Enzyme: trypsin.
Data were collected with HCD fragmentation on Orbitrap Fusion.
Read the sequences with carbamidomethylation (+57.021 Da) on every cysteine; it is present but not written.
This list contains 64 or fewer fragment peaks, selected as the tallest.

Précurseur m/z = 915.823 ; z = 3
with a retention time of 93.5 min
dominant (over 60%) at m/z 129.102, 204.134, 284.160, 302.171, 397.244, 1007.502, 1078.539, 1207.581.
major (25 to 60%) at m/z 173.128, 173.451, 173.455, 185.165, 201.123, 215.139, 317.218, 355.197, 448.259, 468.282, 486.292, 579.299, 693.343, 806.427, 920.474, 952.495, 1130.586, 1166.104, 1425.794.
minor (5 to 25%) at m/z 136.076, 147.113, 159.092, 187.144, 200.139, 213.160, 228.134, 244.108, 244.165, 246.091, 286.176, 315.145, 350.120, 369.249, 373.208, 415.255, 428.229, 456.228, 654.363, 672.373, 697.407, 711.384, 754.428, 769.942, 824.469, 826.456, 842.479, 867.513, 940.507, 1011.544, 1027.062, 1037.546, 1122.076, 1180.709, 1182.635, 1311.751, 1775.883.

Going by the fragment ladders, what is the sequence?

A precursor at m/z 915.823 with charge 3+ means a neutral mass of 2744.447 Da.

Take water plus a proton (19.018) as the start and read the y series from the C-terminus:
y1 147.113: +128.095 = K
y2 204.134: +57.021 = G
y3 317.218: +113.084 = L/I
y4 448.259: +131.041 = M
y5 579.299: +131.040 = M
y6 693.343: +114.044 = N
y7 806.427: +113.084 = L/I
y8 920.474: +114.047 = N
y9 1007.502: +87.028 = S
y10 1078.539: +71.037 = A
y11 1207.581: +129.042 = E
y 1775.883: +568.302 = a gap, not read here
Subtracting the last y ion from MH+: 969.57 = a gap, not read here

Start at 1.007 (a proton) and follow the b series from the N-terminus:
b2 201.123: +200.116 = tentatively L/I + S, or T + V, order unknown
b3 302.171: +101.048 = T
b4 415.255: +113.084 = L/I
b5 486.292: +71.037 = A
b6 672.373: +186.081 = W
b8 842.479: +170.106 = tentatively A + V, or G + L/I, order unknown
b 1180.709: +338.230 = a gap, not read here
b 1311.751: +131.042 = M
b 1425.794: +114.043 = N

Joining the ladders at b 842.479 and y 1775.883: 128.10 = K
Joining the ladders at b 1180.709 and y 1775.883: 210.13 = tentatively L/I + P, order unknown
Joining the ladders at b 1425.794 and y 1207.581: 113.09 = L/I

Sequence with mass gaps: [200.116 Da]TLAW[170.106 Da]K[210.13 Da]MNLEASNLNMMLGK. L stands for leucine or isoleucine, which have the same mass.

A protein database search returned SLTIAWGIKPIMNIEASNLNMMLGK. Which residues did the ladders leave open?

SL weighs 200.116, for the gap of 200.116.
GI weighs 170.106, for the gap of 170.106.
PI weighs 210.137, for the gap of 210.13.
Whole peptide: calculated 2744.443 Da, measured 2744.447.

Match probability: 0.99
Identified fragments: 1207.58 y11, 1078.54 y10, 1007.50 y9, 302.17 b3, 284.16 b3-H2O, 129.10 y1-H2O, 204.13 y2, 397.24 b4-H2O, 173.13 a2, 201.12 b2, 693.34 y6, 317.22 y3, 468.28 b5-H2O, 448.26 y4, 486.29 b5, 1130.59 y20 2+, 920.47 y8, 1425.79 b13, 806.43 y7, 952.50 y17 2+, 1166.10 y21 2+, 579.30 y5, 215.14 internal LT, 1037.55 y19 2+, 1775.88 y16, 187.14 internal LT-CO, 315.15 internal AWG, 228.13 internal NI, 428.23 internal IAWG, 711.38 b7-H2O, 415.26 b4, 246.09 internal MN, 159.09 imm W, 147.11 y1, 286.18 internal TIA, 1180.71 b11, 200.14 internal NI-CO, 456.23 internal PIMN, 654.36 b6-H2O, 672.37 b6, 824.47 b8-H2O, 1311.75 b12, 1027.06 b19 2+, 1122.08 y20-NH3 2+, 769.94 b14 2+, 244.11 internal WG, 842.48 b8